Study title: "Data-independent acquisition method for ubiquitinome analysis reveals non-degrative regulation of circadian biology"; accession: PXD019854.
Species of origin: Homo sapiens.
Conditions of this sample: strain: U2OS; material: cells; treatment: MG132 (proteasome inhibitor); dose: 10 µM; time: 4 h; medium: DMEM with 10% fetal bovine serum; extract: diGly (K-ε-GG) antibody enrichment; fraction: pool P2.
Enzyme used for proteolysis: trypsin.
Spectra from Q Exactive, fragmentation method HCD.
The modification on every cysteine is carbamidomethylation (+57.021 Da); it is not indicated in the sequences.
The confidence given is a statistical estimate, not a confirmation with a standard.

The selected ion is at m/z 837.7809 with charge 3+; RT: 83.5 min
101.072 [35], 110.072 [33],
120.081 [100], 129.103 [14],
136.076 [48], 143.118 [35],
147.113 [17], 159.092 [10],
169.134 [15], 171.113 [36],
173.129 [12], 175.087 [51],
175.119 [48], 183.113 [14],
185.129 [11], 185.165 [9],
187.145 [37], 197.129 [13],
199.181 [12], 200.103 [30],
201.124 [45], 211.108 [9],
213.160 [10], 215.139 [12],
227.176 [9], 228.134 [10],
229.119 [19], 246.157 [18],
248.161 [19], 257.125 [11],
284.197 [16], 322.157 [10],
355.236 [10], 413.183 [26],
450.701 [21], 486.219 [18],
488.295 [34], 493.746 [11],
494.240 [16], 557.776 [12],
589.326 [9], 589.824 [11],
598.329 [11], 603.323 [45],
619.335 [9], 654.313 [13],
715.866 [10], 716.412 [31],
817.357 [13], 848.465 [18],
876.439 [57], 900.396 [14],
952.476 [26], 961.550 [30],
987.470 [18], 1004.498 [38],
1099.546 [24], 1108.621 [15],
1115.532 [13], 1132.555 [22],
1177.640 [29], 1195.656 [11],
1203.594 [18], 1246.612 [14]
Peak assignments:
y1 +R	175.12
y2 +A	246.16
y3 +K[GG]	488.30
y4 +D	603.32
y5 +I	716.41
y6 +C	876.44
y7 +Q	1004.50
y8 +Q	1132.56
y9 +A	1203.59
b2 +AV	171.11
b3 +L	284.20
b4 +A	355.24
b8	848.47
b9 +L	961.55
b10 +F	1108.62
b11 +S	1195.66
b11^2	598.33
y7-NH3	987.47
y7-H2O^2	493.75
y7-NH3^2	494.24
y8-NH3	1115.53
y8-H2O^2	557.78
b11-H2O	1177.64
b11-H2O^2	589.33
a2	143.12
int(SL-CO)	173.13
int(SL-H2O)	183.11
int(LA)	185.13
int(VL-CO)	185.17
int(AQ)	200.10
int(SL)	201.12
int(VL)	213.16
int(DL)	229.12
int(QQ)	257.13
immonium Q	101.07
immonium H	110.07
immonium F	120.08
b11-H2O^2+i	589.82
Shortlist:
- AVLALHQDLFSLAQQCIDK[GG]AR (confidence 0.99)
Molecular formula: C109H179N33O33S
Precursor mass error: +5.8 ppm
Intensity explained: 67%
Bond coverage: 16 of 20
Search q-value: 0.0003
Protein's organism: Homo sapiens